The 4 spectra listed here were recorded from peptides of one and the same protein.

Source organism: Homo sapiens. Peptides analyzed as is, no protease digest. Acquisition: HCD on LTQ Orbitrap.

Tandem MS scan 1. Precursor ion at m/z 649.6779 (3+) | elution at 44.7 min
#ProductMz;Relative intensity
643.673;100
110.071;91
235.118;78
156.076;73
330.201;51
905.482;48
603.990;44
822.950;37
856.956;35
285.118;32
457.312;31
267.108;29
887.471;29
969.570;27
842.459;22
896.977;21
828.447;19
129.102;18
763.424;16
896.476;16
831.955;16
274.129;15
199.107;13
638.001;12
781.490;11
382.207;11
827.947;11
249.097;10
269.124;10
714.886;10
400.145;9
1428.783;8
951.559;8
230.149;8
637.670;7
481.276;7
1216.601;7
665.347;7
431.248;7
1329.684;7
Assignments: 110.071 H immonium; 156.076 y1; 235.118 b2; 267.108 y2-H2O; 269.124 int PGN; 274.129 b3-H2O; 285.118 y2; 382.207 int PGNL; 400.145 y3; 481.276 int PGNLV; 603.990 y16³⁺; 643.673 p-H2O³⁺; 665.347 y11²⁺; 714.886 y12²⁺; 822.950 b15-H2O²⁺; 828.447 y14²⁺; 831.955 b15²⁺; 856.956 y15²⁺; 887.471 b16-H2O²⁺; 896.476 b16²⁺; 896.977 b16²⁺ M+1; 905.482 y16²⁺; 1216.601 y10; 1329.684 y11
Putative IDs:
1) HPGNLVIKQRFSGIDEH [99%]

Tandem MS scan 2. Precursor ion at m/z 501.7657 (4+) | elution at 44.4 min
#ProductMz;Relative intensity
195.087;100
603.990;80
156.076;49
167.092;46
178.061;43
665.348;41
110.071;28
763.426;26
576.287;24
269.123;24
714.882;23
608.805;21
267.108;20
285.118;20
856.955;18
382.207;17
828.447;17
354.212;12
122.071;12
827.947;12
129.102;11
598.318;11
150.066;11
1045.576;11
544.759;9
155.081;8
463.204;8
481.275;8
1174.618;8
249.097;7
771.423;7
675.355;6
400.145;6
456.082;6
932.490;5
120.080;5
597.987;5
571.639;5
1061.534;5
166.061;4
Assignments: 110.071 H immonium; 120.080 F immonium; 155.081 int PG; 156.076 y1; 167.092 a2; 195.087 b2; 267.108 y2-H2O; 269.123 int PGN; 285.118 y2; 382.207 int PGNL; 400.145 y3; 463.204 b5; 481.275 int PGNLV; 544.759 y9²⁺; 571.639 y15³⁺; 576.287 b6; 603.990 y16³⁺; 608.805 y10²⁺; 665.348 y11²⁺; 675.355 b7; 714.882 y12²⁺; 771.423 y13²⁺; 828.447 y14²⁺; 856.955 y15²⁺
Putative IDs:
1) GHPGNLVIKQRFSGIDEH [99%]

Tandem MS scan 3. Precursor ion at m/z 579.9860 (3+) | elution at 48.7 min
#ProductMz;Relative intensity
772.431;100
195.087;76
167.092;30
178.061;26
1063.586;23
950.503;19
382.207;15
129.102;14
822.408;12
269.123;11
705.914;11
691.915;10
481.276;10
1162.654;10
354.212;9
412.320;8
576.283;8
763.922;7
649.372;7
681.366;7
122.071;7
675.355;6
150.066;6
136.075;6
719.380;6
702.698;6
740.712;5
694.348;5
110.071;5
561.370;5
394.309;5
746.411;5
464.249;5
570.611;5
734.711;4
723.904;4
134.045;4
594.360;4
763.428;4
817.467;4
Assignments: 110.071 H immonium; 134.045 y1; 167.092 a2; 195.087 b2; 269.123 int PGN; 382.207 int PGNL; 481.276 int PGNLV; 576.283 b6; 594.360 int PGNLVI; 675.355 b7; 694.348 y6; 723.904 y13²⁺; 746.411 b14²⁺; 763.428 y14-H2O²⁺; 763.922 y14-NH3²⁺; 772.431 y14²⁺; 822.408 y7; 950.503 y8; 1063.586 y9; 1162.654 y10
Putative IDs:
1) GHPGNLVIKQRFSGID [99%]

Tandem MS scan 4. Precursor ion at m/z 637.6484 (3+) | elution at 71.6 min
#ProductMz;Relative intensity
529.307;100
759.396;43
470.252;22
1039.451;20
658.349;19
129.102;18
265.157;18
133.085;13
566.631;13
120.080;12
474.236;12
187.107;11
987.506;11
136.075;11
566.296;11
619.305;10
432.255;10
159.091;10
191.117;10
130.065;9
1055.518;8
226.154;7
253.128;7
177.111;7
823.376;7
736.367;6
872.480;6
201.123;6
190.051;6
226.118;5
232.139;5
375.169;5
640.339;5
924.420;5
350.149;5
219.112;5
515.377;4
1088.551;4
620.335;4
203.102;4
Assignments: 136.075 Y immonium; 159.091 W immonium; 201.123 int SI; 226.118 b2-H2O; 232.139 y2; 265.157 y5²⁺; 350.149 int YW; 375.169 b3; 432.255 y4; 474.236 b4; 529.307 y5; 640.339 y6-H2O; 658.349 y6; 759.396 y7; 823.376 b6; 872.480 y8; 924.420 b7; 987.506 y9; 1039.451 b8; 1088.551 y10
Putative IDs:
1) DKMVYWTDITEPSIGR [99%]

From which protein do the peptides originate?
Nidogen-1 (NID1, P14543).

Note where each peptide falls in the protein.
GHPGNLVIKQRFSGID (526-541), GHPGNLVIKQRFSGIDEH (526-543), HPGNLVIKQRFSGIDEH (527-543), DKMVYWTDITEPSIGR (989-1004).

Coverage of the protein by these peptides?
The covered part amounts to 34 of 1247 residues (3%).